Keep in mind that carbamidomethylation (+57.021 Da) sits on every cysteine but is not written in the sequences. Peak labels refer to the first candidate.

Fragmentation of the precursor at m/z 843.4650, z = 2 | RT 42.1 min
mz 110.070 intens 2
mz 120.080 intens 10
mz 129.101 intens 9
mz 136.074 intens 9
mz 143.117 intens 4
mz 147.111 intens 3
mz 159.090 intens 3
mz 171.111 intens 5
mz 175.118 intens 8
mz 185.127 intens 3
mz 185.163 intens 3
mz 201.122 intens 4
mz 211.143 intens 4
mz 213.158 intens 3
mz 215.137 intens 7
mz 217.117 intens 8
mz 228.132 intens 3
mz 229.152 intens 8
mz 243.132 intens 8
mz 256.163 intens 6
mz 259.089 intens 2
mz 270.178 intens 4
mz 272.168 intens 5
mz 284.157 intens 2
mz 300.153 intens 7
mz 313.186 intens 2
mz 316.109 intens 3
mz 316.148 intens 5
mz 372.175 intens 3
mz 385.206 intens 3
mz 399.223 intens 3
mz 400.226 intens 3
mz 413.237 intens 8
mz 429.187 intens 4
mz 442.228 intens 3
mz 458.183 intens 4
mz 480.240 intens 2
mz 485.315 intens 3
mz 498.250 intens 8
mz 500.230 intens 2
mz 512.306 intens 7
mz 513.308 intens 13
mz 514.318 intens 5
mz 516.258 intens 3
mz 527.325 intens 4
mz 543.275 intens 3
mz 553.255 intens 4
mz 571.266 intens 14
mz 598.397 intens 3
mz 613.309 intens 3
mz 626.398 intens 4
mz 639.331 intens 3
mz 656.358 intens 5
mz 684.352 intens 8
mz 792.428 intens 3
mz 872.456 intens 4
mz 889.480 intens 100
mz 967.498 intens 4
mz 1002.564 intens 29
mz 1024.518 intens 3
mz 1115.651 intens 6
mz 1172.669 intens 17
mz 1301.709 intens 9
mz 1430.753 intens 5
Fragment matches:
- 175.12: y(1) +R
- 792.43: y(8)
- 889.48: y(9) +P
- 1002.56: y(10) +I
- 1115.65: y(11) +I
- 1172.67: y(12) +G
- 1301.71: y(13) +E
- 1430.75: y(14) +E
- 256.16: b(3) +AAI
- 385.21: b(4) +E
- 571.27: b(6) +EG
- 684.35: b(7) +I
- 872.46: y(9)-NH3
- 553.26: b(6)-H2O
- 543.28: a(6)
- 656.36: a(7)
- 143.12: internal-GI-CO
- 171.11: internal-GI
- 185.13: internal-AI
- 211.14: internal-IP
- 215.14: internal-IE-CO
- 228.13: internal-GVA
- 243.13: internal-IE
- 259.09: internal-EE
- 300.15: internal-EGI
- 316.11: internal-EEG
- 372.18: internal-IEE
- 413.24: internal-EGII
- 136.07: Y immonium
Suggested sequence: AAIEEGIIPGGGVAYIR (prob. 99%)
Modifications: none
Monoisotopic mass: 1684.9148 Da
Cleavages seen: 8 of 16
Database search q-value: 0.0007
Measured neutral mass: 1684.915 Da

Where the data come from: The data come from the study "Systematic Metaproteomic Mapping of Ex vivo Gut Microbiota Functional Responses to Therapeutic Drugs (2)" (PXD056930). Recorded for this sample: organism: human gut metagenome; material: feces (ex vivo cultured gut microbiota). The proteins underwent trypsin digestion. Instrument and fragmentation method: Orbitrap Exploris 480, HCD.